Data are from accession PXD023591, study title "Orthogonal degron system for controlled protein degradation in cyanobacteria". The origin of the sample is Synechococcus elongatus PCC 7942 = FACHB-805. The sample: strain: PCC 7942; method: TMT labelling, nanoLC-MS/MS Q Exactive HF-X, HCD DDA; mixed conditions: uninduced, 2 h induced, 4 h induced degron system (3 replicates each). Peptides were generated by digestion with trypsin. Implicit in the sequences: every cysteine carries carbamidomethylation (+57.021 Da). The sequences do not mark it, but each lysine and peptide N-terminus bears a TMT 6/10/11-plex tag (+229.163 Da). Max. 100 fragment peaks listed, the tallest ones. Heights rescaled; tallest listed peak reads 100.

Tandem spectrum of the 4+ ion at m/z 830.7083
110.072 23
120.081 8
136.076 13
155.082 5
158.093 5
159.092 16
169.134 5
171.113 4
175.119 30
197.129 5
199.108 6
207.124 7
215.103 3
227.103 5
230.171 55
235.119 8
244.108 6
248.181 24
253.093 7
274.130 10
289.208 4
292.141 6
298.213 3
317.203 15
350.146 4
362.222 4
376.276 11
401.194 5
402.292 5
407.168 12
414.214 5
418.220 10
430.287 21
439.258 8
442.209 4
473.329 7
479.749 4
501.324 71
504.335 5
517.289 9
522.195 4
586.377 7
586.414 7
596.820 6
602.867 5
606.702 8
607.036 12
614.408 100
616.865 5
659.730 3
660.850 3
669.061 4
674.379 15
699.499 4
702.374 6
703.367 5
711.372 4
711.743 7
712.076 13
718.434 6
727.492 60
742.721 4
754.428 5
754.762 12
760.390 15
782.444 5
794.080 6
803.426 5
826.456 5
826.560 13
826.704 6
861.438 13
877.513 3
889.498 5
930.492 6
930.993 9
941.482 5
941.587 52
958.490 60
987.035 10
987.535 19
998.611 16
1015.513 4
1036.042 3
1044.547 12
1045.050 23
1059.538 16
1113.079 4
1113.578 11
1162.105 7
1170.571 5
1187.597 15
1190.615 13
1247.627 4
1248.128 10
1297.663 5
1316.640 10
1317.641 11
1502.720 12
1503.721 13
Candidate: SLALLVDGPHDLKWEQTPTGWVGWR
Estimated confidence: confident, 99%
Mass error: +3.7 ppm
Share of listed intensity explained: 83%
Species: Synechococcus elongatus
Observed mass: 3318.804 Da
Order taken from the database: G23-W24
Fragment assignments: 110.072 (imm H), 155.082 (internal-GP), 158.093 (y_1-NH3), 159.092 (imm W), 171.113 (internal-TP-CO), 175.119 (y_1), 199.108 (internal-TP), 207.124 (internal-PH-CO), 215.103 (internal-VD), 230.171 (cleaved tag), 235.119 (internal-PH), 244.108 (internal-GW), 253.093 (internal-HD), 289.208 (a_1), 292.141 (internal-GPH), 298.213 (internal-LAL), 317.203 (b_1), 350.146 (internal-PHD), 401.194 (y_3-NH3), 402.292 (a_2), 407.168 (internal-DGPH), 418.220 (y_3), 430.287 (b_2), 442.209 (internal-PTGW), 473.329 (a_3), 479.749 (y_8++), 501.324 (b_3), 517.289 (y_4), 586.377 (internal-DLK), 586.414 (a_4), 606.702 (b_13+++), 607.036 (b_13+++ iso1), 614.408 (b_4), 616.865 (b_10++), 674.379 (b_11++), 699.499 (a_5), 703.367 (y_5), 711.743 (b_15+++), 712.076 (b_15+++ iso1), 727.492 (b_5), 754.428 (b_16+++), 754.762 (b_16+++ iso1), 760.390 (y_6), 826.456 (precursor-NH3++++), 826.560 (b_6), 826.704 (precursor-NH3++++ iso1), 861.438 (y_7), 930.492 (y_13++), 930.993 (y_13++ iso1), 941.587 (b_7), 958.490 (y_8), 987.035 (y_14++), 987.535 (y_14++ iso1), 998.611 (b_8), 1036.042 (y_15-NH3++), 1044.547 (y_15++), 1045.050 (y_15++ iso1), 1059.538 (y_9), 1113.079 (y_16++), 1113.578 (y_16++ iso1), 1170.571 (y_10-NH3), 1187.597 (y_10), 1247.627 (y_19++), 1248.128 (y_19++ iso1), 1316.640 (y_11), 1317.641 (y_11 iso1), 1502.720 (y_12), 1503.721 (y_12 iso1)